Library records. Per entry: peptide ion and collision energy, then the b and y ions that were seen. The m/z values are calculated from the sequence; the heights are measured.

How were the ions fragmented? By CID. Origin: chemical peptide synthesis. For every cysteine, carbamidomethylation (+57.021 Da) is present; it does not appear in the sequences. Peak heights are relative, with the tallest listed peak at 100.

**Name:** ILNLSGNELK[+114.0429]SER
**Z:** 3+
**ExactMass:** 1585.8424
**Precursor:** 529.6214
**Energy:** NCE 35
m/z	height	assignment
175.119	1	y1
227.175	13	b2
304.162	1	y2
317.169	3	y4++
341.218	7	b3
373.711	3	y5++
391.194	7	y3
438.233	1	y6++
454.302	5	b4
495.254	2	y7++
523.765	4	y8++
541.334	2	b5
567.281	36	y9++
598.356	1	b6
623.823	14	y10++
633.331	5	y4
680.844	100	y11++
737.386	12	y12++
746.416	2	y5
841.441	2	b8
1046.522	1	y8
//

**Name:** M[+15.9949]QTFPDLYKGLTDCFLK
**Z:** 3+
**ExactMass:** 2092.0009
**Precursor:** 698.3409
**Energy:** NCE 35
m/z	height	assignment
260.197	1	y2
276.101	8	b2
377.149	4	b3
524.217	11	b4
541.289	6	y9++
567.296	10	y4
599.284	2	b10++
622.821	8	y10++
655.826	10	b11++
679.363	25	y11++
682.323	4	y5
736.297	1	b6
736.876	4	y12++
763.863	4	b13++
783.371	8	y6
785.403	58	y13++
849.381	3	b7
858.937	48	y14++
896.455	2	y7
909.461	100	y15++
917.413	2	b15++
953.476	18	y8
973.955	6	b16++
1012.444	2	b8
1081.571	2	y9
//

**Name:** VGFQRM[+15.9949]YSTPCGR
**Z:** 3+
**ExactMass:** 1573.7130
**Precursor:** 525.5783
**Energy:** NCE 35
m/z	height	assignment
245.116	25	y4++
295.639	5	y5++
368.184	5	b6++
392.171	8	y3
432.224	2	b4
449.716	27	b7++
489.224	100	y4
493.232	27	b8++
494.205	8	y8++
543.755	18	b9++
572.255	12	y9++
590.271	35	y5
636.285	25	y10++
677.304	22	y6
709.819	38	y11++
738.330	62	y12++
840.367	2	y7
898.424	2	b7
985.456	2	b8
1086.504	8	b9
//

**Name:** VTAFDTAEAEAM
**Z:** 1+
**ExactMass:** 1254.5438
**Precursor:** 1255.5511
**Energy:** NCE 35
m/z	height	assignment
534.256	2	b5
621.255	1	y6
635.304	7	b6
706.341	11	b7
722.303	2	y7
835.383	29	b8
837.329	3	y8
906.420	33	b9
984.398	3	y9
1035.463	74	b10
1055.435	3	y10
1106.500	100	b11
//

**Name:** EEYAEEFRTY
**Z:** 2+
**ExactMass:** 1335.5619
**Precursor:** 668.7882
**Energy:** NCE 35
m/z	height	assignment
259.092	17	b2
283.129	36	y2
422.156	9	b3
422.695	1	y6++
439.230	73	y3
493.193	12	b4
527.727	5	b8++
539.746	31	y8++
578.251	22	b9++
586.298	100	y4
604.267	34	y9++
622.235	12	b5
715.341	96	y5
751.278	14	b6
844.384	71	y6
898.346	14	b7
915.421	37	y7
1054.448	36	b8
1078.484	26	y8
1155.495	11	b9
//

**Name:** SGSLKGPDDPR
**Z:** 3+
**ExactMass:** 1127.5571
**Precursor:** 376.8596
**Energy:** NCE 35
m/z	height	assignment
145.061	18	b2
175.119	1	y1
232.093	6	b3
272.172	100	y2
300.143	4	y5++
328.654	14	y6++
345.177	2	b4
387.199	6	y3
392.701	30	y7++
429.204	43	b9++
449.243	24	y8++
473.272	4	b5
492.759	75	y9++
502.226	4	y4
521.270	31	y10++
627.346	2	b7
656.300	4	y6
//

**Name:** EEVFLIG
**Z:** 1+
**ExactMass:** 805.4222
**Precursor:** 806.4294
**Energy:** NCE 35
m/z	height	assignment
358.161	3	b3
449.276	2	y4
505.229	4	b4
548.344	1	y5
618.313	31	b5
731.397	100	b6
//